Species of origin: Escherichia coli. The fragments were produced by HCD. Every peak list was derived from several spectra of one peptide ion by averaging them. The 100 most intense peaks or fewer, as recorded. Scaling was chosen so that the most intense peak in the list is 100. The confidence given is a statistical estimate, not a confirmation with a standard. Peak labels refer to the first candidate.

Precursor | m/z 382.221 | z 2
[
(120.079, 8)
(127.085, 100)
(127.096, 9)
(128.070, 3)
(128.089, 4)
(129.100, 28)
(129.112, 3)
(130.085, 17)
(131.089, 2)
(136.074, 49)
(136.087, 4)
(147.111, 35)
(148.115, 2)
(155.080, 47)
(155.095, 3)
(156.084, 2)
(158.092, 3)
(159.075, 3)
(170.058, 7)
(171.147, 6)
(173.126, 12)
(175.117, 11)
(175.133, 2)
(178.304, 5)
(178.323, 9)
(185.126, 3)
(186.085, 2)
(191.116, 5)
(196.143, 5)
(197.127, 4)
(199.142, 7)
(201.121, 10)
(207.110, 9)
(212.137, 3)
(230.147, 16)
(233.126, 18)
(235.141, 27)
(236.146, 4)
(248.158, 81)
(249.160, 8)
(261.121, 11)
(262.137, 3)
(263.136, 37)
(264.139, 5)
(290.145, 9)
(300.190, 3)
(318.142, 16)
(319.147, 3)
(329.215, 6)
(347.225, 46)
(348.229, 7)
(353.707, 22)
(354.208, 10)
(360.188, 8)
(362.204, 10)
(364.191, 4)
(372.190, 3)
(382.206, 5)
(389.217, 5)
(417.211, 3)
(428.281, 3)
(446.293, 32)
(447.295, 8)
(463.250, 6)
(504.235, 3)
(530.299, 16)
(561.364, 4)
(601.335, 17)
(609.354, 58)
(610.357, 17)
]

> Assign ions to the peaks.
147.11 (y1 +K), 248.16 (y2 +T), 347.23 (y3 +V), 446.29 (y4 +V), 609.35 (y5 +Y), 353.71 (y6^2 +P), 155.08 (b2 +GP), 318.14 (b3 +Y), 417.21 (b4 +V), 129.10 (y1-H2O), 130.09 (y1-NH3), 230.15 (y2-H2O), 329.22 (y3-H2O), 428.28 (y4-H2O), 127.09 (a2), 290.15 (a3), 389.22 (a4), 171.15 (int VV-CO), 173.13 (int VT-CO), 199.14 (int VV), 201.12 (int VT), 233.13 (int PY-CO), 235.14 (int YV-CO), 261.12 (int PY), 263.14 (int YV), 300.19 (int VVT), 360.19 (int PYV), 362.20 (int YVV), 463.25 (int YVVT), 136.07 (Imm-Y), 128.09 (a2 isotope), 131.09 (y1-NH3 isotope), 148.12 (y1 isotope), 156.08 (b2 isotope), 236.15 (int YV-CO isotope), 249.16 (y2 isotope), 264.14 (int YV isotope), 319.15 (b3 isotope), 348.23 (y3 isotope), 354.21 (y6^2 isotope), 447.30 (y4 isotope), 610.36 (y5 isotope)

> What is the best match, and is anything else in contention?
GPYVVTK (0.99)

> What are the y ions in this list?
y1, y2, y3, y4, y5 and y6.